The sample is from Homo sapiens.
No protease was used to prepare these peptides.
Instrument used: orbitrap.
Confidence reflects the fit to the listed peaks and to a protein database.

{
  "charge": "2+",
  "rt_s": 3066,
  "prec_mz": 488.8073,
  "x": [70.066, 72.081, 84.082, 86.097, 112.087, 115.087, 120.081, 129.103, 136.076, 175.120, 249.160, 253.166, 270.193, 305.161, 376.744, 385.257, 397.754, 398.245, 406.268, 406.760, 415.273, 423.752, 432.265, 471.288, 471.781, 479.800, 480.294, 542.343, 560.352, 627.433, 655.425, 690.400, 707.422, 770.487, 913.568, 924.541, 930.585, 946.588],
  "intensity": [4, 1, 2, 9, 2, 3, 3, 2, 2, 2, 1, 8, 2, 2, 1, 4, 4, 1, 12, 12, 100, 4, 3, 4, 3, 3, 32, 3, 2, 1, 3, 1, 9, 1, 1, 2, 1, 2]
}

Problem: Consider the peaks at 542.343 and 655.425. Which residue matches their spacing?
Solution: The separation is 113.082, consistent with leucine or isoleucine (L/I) at residue mass 113.084.

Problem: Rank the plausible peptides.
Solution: {"IRGSKIRF": 0.99}

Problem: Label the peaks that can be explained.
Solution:
mz,ion
480.29,p-NH3 2+
406.27,b7 2+
86.10,immonium L/I
707.42,y6
253.17,b2-NH3
397.75,b7-NH3 2+
423.75,y7-NH3 2+
655.43,b6
432.27,y7 2+
479.80,p-H2O 2+
542.34,b5
120.08,immonium F
270.19,b2
305.16,y2-NH3
112.09,immonium R-NH3
84.08,immonium K-NH3
627.43,a6
690.40,y6-NH3

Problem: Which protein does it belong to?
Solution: Small nuclear ribonucleoprotein Sm D3 (SNRPD3, P62318), residues 63 to 70.

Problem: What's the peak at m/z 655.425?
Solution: m/z 655.425 represents b6, namely the first 6 residues (IRGSKI), charge 1+.